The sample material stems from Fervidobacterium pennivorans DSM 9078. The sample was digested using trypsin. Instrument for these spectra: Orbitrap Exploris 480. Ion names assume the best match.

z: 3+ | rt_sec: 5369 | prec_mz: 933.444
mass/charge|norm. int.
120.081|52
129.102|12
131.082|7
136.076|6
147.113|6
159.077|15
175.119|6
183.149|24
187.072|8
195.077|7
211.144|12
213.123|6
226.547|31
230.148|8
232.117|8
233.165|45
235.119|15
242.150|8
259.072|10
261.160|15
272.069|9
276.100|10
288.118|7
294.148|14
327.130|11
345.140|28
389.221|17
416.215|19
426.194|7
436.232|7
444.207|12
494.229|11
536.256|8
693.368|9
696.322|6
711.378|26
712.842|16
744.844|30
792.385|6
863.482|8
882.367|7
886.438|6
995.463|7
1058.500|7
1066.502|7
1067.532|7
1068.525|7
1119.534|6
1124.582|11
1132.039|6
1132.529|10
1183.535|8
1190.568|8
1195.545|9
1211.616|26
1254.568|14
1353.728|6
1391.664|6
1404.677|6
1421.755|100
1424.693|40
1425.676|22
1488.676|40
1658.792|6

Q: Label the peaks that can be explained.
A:
ion	m/z
imm. F	120.08
a2	233.17
y13	1488.68
y13^2+	744.84
GDTA internal	345.14
b3	389.22
y13-64^2+	712.84
b2	261.16
y2	294.15
y11	1254.57
y1-18	129.10
y4	494.23
b4	536.26
y10	1183.54
y11-64	1190.57
ALG internal	242.15
y2-64	230.15
y20^2+	1058.50
DTA internal	288.12
b18-17^2+	995.46
y7	792.39
y10-64	1119.53
y15	1658.79
y12^2+	696.32
y21^2+	1132.04
y1	147.11
y16^2+	886.44

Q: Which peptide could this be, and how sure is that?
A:
  FLQM(ox)FGDTALGIPHADFENALAEM(ox)K, firm, 99%

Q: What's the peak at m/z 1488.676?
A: Identity of m/z 1488.676: y13 - the last 13 residues (PHADFENALAEMK), charge 1+.

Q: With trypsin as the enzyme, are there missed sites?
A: The peptide contains none.

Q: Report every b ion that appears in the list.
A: b2, b3 and b4.

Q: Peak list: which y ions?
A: y1, y2, y4, y7, y10, y11, y12, y13, y15, y16, y20 and y21.